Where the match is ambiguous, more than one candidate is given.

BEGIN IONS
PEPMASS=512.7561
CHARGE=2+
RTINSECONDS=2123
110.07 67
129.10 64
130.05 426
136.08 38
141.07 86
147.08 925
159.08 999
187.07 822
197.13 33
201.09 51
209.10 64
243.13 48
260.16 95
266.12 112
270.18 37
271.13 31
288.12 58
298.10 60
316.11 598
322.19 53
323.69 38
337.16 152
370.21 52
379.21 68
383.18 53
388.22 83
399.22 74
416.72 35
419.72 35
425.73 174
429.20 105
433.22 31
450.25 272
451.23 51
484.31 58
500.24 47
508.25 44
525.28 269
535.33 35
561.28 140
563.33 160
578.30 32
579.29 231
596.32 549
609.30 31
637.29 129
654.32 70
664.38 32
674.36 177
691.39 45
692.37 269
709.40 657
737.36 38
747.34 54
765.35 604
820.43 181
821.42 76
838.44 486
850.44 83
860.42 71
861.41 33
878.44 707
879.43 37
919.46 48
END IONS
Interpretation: DAELAHQLQ
Estimated probability: 0.99
PTMs: none
Theoretical neutral mass: 1023.4985 Da
Precursor error: -0.9 ppm
Organism: Rhodotorula toruloides
Residues the ladder does not order: D1-A2
Peak identities: 110.07 Imm-H, 130.05 y1-NH3, 147.08 y1, 159.08 a2, 187.07 b2, 201.09 AE internal, 209.10 AH internal, 243.13 y2-NH3, 260.16 y2, 266.12 HQ internal, 288.12 a3, 298.10 b3-H2O, 316.11 b3, 322.19 LAH internal, 337.16 AHQ internal, 370.21 y3-H2O, 379.21 HQL internal, 383.18 b7^2, 388.22 y3, 419.72 y7^2, 429.20 b4, 450.25 LAHQ internal, 451.23 ELAH internal, 500.24 b5, 508.25 y4-NH3, 525.28 y4, 579.29 y5-NH3, 596.32 y5, 609.30 a6, 637.29 b6, 692.37 y6-NH3, 709.40 y6, 737.36 a7, 747.34 b7-H2O, 765.35 b7, 820.43 y7-H2O, 821.42 y7-NH3, 838.44 y7, 850.44 a8, 860.42 b8-H2O, 861.41 b8-NH3, 878.44 b8

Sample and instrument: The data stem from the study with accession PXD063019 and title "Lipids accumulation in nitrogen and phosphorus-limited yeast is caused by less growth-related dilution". The study's record names Yarrowia lipolytica and Rhodotorula toruloides. The sample: strain: IFO0880; material: cells; method: label-free data-dependent acquisition, Orbitrap Fusion Lumos. Peptides were produced with trypsin as the protease. MS2 fragmentation method: HCD.